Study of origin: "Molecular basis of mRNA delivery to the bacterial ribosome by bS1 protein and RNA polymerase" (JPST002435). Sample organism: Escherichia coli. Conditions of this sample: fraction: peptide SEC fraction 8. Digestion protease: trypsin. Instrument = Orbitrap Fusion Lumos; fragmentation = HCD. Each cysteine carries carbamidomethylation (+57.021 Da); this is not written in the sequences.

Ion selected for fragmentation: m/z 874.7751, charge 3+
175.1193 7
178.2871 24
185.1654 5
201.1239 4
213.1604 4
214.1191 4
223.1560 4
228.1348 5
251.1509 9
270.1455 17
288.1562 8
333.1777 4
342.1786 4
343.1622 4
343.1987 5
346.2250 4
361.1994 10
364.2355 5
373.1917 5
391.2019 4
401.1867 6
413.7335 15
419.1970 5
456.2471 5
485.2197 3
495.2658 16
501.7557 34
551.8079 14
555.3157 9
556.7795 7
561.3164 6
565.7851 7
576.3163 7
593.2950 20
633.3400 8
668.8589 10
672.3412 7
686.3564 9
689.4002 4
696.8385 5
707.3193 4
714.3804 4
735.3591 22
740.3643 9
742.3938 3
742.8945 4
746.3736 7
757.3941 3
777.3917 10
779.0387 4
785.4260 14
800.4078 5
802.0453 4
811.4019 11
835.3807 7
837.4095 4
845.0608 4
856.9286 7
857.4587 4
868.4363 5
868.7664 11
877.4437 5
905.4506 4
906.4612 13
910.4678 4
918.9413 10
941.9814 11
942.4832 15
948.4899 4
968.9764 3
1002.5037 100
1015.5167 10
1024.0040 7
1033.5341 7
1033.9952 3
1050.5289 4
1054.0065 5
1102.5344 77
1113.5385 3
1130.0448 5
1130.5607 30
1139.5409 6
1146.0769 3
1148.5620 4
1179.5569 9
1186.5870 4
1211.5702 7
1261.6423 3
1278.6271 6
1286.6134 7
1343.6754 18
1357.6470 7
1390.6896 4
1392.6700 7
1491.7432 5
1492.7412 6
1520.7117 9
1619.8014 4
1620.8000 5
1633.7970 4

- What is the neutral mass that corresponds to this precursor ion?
  By the relation M = (m/z − 1.00728) × 3, M is 2621.303 Da.

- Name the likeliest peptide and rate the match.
  HLLPDLHYIYAFDNVAFPYGEK [0.99]

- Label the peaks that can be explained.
  a2+: 223.1560
b2+: 251.1509
y3+: 333.1777
b3-H2O+: 346.2250
b3+: 364.2355
b7++: 413.7335
b8++: 495.2658
b9++: 551.8079
b5+: 576.3163
y5+: 593.2950
b10++: 633.3400
b11++: 668.8589
b6+: 689.4002
y6+: 740.3643
b12++: 742.3938
b12++ iso1: 742.8945
y7+: 811.4019
b14++: 856.9286
parent-H2O+++: 868.7664
b15++: 906.4612
y8+: 910.4678
b16++: 941.9814
b16++ iso1: 942.4832
b17++: 1015.5167
y17++: 1024.0040
y19++: 1130.0448
y10+: 1139.5409
y20++: 1186.5870
y11+: 1286.6134
y12+: 1357.6470
y13+: 1520.7117
y14+: 1633.7970

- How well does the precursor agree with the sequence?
  The error is +3.1 ppm, given a calculated m/z of 874.7724.

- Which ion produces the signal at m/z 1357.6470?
  You are looking at y12+ at m/z 1357.6470, which corresponds to the last 12 residues (AFDNVAFPYGEK), charge 1+.

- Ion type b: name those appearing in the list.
  b2, b3, b5, b6, b7, b8, b9, b10, b11, b12, b14, b15, b16 and b17.